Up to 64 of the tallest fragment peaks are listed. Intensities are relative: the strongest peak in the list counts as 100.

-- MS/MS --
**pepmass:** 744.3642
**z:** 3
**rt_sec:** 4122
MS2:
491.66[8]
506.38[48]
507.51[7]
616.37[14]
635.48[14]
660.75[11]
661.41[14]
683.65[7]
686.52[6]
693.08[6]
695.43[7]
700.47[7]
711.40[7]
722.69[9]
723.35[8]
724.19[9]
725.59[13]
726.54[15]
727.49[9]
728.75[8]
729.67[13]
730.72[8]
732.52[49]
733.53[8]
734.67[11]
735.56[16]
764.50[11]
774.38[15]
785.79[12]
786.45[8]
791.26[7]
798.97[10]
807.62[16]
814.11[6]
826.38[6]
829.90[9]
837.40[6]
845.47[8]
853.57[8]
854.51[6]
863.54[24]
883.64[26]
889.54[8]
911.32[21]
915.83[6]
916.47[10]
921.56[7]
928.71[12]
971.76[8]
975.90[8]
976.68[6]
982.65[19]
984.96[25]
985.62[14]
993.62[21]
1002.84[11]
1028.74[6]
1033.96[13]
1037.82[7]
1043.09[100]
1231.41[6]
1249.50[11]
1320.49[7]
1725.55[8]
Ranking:
1. VYIDGLLDSTTAAM[+15.9949]EEPYVK | 99%
Modified residues: oxidation on M14; Molecular formula: C99H155N21O35S; Calculated monoisotopic mass: 2230.0715 Da; Error: -0.3 ppm; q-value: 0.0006; Measured neutral mass: 2230.071 Da; Stretches of unproven order: V1-I3, D4-L6, S9-A12, P17-Y18
Peaks accounted for:
1043.09  b19^2+
506.38  y4
863.54  b16^2+
993.62  b18^2+
911.32  y7
982.65  y8
774.38  b7
661.41  b6
635.48  y5
616.37  b12-18^2+
725.59  b14-18^2+
729.67  y13^2+
928.71  y17^2+
785.79  y14^2+
764.50  y6
660.75  b13^2+
734.67  b14^2+
798.97  b15^2+
889.54  b8
507.51  y4 isotope

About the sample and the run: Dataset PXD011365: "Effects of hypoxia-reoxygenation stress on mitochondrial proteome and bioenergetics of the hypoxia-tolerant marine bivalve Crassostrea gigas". Sampled organism(s): Magallana gigas. Sample conditions: material: gill mitochondria. The digesting enzyme was trypsin. MS/MS fragmentation: CID. Low-resolution MS/MS; allow 0.5 m/z on fragment masses.